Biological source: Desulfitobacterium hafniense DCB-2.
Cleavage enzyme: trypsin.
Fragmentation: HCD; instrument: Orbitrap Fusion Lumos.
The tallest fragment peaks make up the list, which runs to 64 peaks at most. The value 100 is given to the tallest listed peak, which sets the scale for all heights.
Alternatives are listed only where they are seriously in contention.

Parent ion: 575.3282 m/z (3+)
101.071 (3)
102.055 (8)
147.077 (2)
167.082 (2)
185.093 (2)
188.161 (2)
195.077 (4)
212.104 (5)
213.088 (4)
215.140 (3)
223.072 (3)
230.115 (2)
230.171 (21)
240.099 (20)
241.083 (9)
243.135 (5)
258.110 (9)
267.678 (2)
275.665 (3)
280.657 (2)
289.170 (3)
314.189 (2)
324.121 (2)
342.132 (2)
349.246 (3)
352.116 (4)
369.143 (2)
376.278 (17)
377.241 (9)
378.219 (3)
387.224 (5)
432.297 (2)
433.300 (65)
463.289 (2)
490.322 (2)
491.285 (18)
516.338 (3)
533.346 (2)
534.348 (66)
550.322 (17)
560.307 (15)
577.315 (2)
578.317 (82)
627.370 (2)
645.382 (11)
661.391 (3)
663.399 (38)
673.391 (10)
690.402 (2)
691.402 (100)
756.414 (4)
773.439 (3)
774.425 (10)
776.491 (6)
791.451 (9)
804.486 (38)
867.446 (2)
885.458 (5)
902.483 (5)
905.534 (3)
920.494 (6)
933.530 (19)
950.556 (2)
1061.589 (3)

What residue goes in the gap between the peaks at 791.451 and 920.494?
The two peaks differ by 129.043; this matches glutamate (E), residue mass 129.043.

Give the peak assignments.
101.071  Q immonium
102.055  E immonium
215.140  internal IE-CO
230.115  internal EQ-CO
230.171  intact tag
240.099  internal EQ-H2O
243.135  internal IE
258.110  internal EQ
267.678  y(3)++
349.246  a(1)
376.278  y(1)
377.241  b(1)
387.224  y(5)-H2O++
433.300  y(2)
463.289  a(2)
491.285  b(2)
516.338  y(3)-H2O
534.348  y(3)
550.322  a(3)
560.307  b(3)-H2O
578.317  b(3)
645.382  y(4)-H2O
673.391  b(4)-H2O
691.402  b(4)
773.439  y(5)-H2O
774.425  y(5)-NH3
776.491  a(5)
791.451  y(5)
804.486  b(5)
902.483  y(6)-H2O
905.534  a(6)
920.494  y(6)
933.530  b(6)
1061.589  b(7)

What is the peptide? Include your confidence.
[+229.1629]-FNSLIEQETGK[+229.1629] 0.99

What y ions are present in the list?
y1, y2, y3, y5 and y6.

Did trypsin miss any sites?
No missed sites.

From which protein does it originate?
4Fe-4S ferredoxin iron-sulfur binding domain protein (Dhaf_1510, B8FP37), residues 35 to 45.

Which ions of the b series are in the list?
b1, b2, b3, b4, b5, b6 and b7.